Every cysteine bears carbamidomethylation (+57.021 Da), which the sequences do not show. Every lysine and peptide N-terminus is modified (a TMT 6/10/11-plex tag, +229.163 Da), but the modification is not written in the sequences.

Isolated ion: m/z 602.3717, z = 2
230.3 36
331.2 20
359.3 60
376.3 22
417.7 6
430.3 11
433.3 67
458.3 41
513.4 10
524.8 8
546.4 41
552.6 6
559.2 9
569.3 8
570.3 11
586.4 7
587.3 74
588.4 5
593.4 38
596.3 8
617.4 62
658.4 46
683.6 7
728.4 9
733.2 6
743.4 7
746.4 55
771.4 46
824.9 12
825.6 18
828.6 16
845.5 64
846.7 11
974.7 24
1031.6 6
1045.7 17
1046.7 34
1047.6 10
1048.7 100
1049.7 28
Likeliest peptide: EVEALGK (prob. 0.99)
Mods: only the fixed ones | Elemental formula: C48[13C]8H96N10[15N]2O16 | Calculated monoisotopic mass: 1202.7276 Da | Matched intensity: 68% | Backbone bonds with an ion: 6 of 6 | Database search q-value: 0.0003 | Species: Paratrimastix pyriformis | Residues whose order the peaks leave open: none
Ion assignments: 376.3 [y1], 433.3 [y2], 546.4 [y3], 617.4 [y4], 746.4 [y5], 845.5 [y6], 359.3 [b1], 458.3 [b2], 587.3 [b3], 658.4 [b4], 771.4 [b5], 728.4 [y5-H2O], 569.3 [b3-H2O], 570.3 [b3-NH3], 331.2 [a1], 430.3 [a2], 559.2 [a3], 743.4 [a5], 828.6 [b6 or y6-NH3], 593.4 [p-H2O++], 588.4 [b3 isotope], 846.7 [y6 isotope]

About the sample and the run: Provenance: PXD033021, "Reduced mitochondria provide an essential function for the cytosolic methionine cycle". The sample derives from Paratrimastix pyriformis. The sample: material: cells; tmt channels: differential centrifugation subcellular fractions (LOPIT). Cleavage enzyme: trypsin. Tandem mass spectra were obtained on Orbitrap Fusion by means of CID fragmentation. Fragments were measured at unit resolution, so match them within 0.5 m/z.